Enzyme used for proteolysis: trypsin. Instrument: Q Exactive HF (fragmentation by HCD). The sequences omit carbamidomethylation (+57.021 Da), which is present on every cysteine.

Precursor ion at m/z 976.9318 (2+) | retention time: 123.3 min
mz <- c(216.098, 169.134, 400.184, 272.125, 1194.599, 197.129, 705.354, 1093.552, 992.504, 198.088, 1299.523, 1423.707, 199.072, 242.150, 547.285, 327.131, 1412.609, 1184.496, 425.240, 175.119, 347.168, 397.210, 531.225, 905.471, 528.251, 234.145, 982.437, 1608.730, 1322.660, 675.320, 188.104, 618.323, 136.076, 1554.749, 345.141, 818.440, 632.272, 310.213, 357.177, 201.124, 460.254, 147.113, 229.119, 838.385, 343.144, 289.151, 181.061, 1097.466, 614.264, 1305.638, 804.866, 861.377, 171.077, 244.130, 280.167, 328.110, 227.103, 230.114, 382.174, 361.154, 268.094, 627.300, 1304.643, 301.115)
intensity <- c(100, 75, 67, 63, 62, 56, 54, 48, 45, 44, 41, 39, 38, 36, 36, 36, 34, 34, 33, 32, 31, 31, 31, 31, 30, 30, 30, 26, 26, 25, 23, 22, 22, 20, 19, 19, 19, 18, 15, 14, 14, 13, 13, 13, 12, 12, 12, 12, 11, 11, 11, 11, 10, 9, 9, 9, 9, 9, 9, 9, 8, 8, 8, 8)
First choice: NTEPVLDSDGSYFMYSK
Confidence: very strong, 99%
Alternative assignments: none in contention
Mods: none
Molecular formula: C86H125N19O31S
Calculated monoisotopic mass: 1951.8510 Da
Mass error: -1.0 ppm
Explained intensity: 39%
Bond coverage: 13 of 16
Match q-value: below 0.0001
Order taken from the database: N1-T2, P4-V5, G10-S11
Ions assigned:
b2 216.098
b2-H2O 198.088
y11 1299.523
b2-NH3 199.072
b3-H2O 327.131
y12 1412.609
y10 1184.496
internal-PVLD 425.240
y3 397.210
y4 528.251
y2 234.145
y8 982.437
y14 1608.730
y5 675.320
a2 188.104
imm(Y) 136.076
b3 345.141
internal-PVL 310.213
y1 147.113
y6 838.385
y9 1097.466
y14 2+ 804.866
internal-PVLDSD 627.300